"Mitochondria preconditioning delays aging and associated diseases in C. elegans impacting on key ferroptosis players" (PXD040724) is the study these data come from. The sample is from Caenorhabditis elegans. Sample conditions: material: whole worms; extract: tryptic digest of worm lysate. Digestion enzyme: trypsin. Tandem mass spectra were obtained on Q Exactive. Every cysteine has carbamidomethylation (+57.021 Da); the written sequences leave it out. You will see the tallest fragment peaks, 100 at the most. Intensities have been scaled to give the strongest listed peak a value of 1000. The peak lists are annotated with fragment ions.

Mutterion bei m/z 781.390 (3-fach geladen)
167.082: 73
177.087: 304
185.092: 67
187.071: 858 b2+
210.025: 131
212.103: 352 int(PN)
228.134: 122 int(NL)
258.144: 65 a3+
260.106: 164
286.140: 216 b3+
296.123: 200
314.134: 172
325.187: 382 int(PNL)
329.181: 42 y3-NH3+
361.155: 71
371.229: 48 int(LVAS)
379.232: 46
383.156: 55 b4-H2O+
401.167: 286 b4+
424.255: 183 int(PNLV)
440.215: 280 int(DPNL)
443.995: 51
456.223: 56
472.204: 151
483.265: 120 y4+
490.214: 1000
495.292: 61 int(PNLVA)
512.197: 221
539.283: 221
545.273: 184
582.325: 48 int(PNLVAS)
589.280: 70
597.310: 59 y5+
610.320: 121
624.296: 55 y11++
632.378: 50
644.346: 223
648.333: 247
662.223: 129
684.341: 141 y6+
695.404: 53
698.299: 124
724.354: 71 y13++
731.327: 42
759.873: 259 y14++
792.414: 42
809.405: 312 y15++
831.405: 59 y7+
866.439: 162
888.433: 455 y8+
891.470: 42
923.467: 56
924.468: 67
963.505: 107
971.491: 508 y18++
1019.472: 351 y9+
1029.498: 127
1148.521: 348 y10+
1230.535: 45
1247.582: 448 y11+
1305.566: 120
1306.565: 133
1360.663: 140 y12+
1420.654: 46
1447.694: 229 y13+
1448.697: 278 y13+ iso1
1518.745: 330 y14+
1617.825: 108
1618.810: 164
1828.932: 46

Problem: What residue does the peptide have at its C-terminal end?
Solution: Lysine, i.e. K.

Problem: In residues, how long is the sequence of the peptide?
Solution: Number of residues: 22.

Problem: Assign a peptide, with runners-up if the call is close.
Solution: GEVDPNLVASIVEMGFSNHQAK
Conf.: 0.99